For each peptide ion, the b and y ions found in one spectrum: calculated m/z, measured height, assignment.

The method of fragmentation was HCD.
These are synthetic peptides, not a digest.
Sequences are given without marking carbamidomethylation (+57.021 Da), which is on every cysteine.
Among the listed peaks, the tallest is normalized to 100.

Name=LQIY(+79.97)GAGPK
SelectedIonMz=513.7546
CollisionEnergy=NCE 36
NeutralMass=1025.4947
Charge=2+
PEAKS
picco 147.1128 int. 4 <y1>
picco 242.1499 int. 40 <b2>
picco 244.1656 int. 27 <y2>
picco 301.1870 int. 47 <y3>
picco 355.2340 int. 1 <b3>
picco 372.2242 int. 12 <y4>
picco 393.1833 int. 4 <y7++>
picco 429.2456 int. 35 <y5>
picco 672.2753 int. 67 <y6>
picco 785.3593 int. 100 <y7>

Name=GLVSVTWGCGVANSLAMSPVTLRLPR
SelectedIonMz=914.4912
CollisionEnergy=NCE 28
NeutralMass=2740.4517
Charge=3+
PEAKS
picco 171.1128 int. 10 <b2>
picco 175.1190 int. 6 <y1>
picco 270.1812 int. 12 <b3>
picco 272.1717 int. 2 <y2>
picco 357.2133 int. 11 <b4>
picco 456.2816 int. 4 <b5>
picco 476.3085 int. 2 <y8++>
picco 557.3293 int. 4 <b6>
picco 720.9214 int. 2 <y13++>
picco 777.9429 int. 6 <y14++>
picco 813.4614 int. 15 <y15++>
picco 862.9956 int. 4 <y16++>
picco 891.5063 int. 19 <y17++>
picco 971.5217 int. 22 <y18++>
picco 1000.0324 int. 96 <y19++>
picco 1093.0720 int. 69 <y20++>
picco 1143.5959 int. 100 <y21++>
picco 1193.1301 int. 16 <y22++>
picco 1236.6461 int. 32 <y23++>

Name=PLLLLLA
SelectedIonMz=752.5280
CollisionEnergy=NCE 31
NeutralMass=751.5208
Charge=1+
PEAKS
picco 203.1390 int. 4 <y2>
picco 211.1441 int. 43 <b2>
picco 316.2231 int. 1 <y3>
picco 324.2282 int. 100 <b3>
picco 437.3122 int. 87 <b4>
picco 550.3963 int. 53 <b5>
picco 663.4803 int. 9 <b6>